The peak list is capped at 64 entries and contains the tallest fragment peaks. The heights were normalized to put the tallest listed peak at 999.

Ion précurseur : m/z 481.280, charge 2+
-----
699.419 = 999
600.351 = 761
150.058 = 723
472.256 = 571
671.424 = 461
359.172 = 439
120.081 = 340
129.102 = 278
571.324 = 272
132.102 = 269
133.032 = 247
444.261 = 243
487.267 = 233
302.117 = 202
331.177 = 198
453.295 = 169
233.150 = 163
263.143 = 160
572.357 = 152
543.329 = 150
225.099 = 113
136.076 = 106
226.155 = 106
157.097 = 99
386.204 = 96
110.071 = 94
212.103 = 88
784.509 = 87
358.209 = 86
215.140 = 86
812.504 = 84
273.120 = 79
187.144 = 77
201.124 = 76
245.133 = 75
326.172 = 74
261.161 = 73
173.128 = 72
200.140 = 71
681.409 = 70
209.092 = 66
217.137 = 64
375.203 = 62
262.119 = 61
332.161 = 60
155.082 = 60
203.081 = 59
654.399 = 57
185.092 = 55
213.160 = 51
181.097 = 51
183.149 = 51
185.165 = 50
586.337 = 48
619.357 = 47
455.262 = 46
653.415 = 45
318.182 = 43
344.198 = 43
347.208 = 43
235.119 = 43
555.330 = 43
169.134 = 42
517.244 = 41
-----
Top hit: KPGGFLVIM
Posterior probability: 99%
PTMs: none
Elemental formula: C46H76N10O10S
Calculated monoisotopic mass: 960.5467 Da
Protein: Nicotinamide N-methyltransferase (NNMT, P40261)
Observed mass: 960.545 Da
Fragment assignments:
imm F 120.081
y1+ 150.058
internal PGG 212.103
b2+ 226.155
y2-H2O+ 245.133
internal GGF 262.119
y2+ 263.143
internal GFL 318.182
y3-H2O+ 344.198
internal PGGF 359.172
internal GGFL 375.203
internal PGGFL 472.256
b5+ 487.267
internal PGGFLV 571.324
a6+ 572.357
b6+ 600.351
a7+ 671.424
b7-H2O+ 681.409
b7+ 699.419
a8+ 784.509
b8+ 812.504

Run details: The biological material was derived from Homo sapiens. The sample: material: lung tumor tissue; clinical group: non-small cell lung carcinoma; extract: MHC class I immunoprecipitation (W6/32), eluted peptides. Data were acquired on peptides that had not been treated with a protease. The mass spectrometer was orbitrap.